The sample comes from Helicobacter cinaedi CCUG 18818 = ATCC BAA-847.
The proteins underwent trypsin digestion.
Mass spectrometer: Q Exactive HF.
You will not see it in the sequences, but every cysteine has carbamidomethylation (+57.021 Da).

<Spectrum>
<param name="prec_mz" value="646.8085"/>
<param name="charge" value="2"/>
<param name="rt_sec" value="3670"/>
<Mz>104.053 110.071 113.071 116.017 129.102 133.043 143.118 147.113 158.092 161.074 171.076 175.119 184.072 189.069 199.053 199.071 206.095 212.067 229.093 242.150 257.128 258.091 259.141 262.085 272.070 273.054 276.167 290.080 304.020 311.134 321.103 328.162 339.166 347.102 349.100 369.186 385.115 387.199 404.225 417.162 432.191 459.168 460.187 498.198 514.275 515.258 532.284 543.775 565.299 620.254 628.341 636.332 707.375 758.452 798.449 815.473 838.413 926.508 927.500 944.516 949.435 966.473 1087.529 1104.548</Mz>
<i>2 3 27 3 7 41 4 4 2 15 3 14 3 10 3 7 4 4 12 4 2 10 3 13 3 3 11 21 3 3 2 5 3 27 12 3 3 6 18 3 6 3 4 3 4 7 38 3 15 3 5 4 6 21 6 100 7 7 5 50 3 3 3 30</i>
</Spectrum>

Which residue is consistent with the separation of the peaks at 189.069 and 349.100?
They sit 160.031 apart, and that matches cysteine (C) with carbamidomethylation (residue mass 160.031).

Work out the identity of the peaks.
M immonium 104.053
C(cam) immonium 133.043
y1-NH3 158.092
a2 161.074
y1 175.119
b2 189.069
int LQ 242.150
y2-NH3 259.141
int CE-CO 262.085
int CE-H2O 272.070
y2 276.167
int CE 290.080
a3 321.103
int CEG 347.102
b3 349.100
y3-NH3 387.199
y3 404.225
int CEGI 460.187
y4-H2O 514.275
y4-NH3 515.258
y4 532.284
y9-H2O++ 543.775
y5-NH3 628.341
y6 758.452
y7-NH3 798.449
y7 815.473
y8-H2O 926.508
y8 944.516
y9-NH3 1087.529
y9 1104.548

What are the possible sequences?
{"GMCEGILQQTR": "99%"}
Probably mixed in: NNVQMAAPSFSK (2+, m/z 647.32): y1 147.113, b2 229.093, b3 328.162, y5 565.299, y6 636.332, y7 707.375, y8 838.413, y9 966.473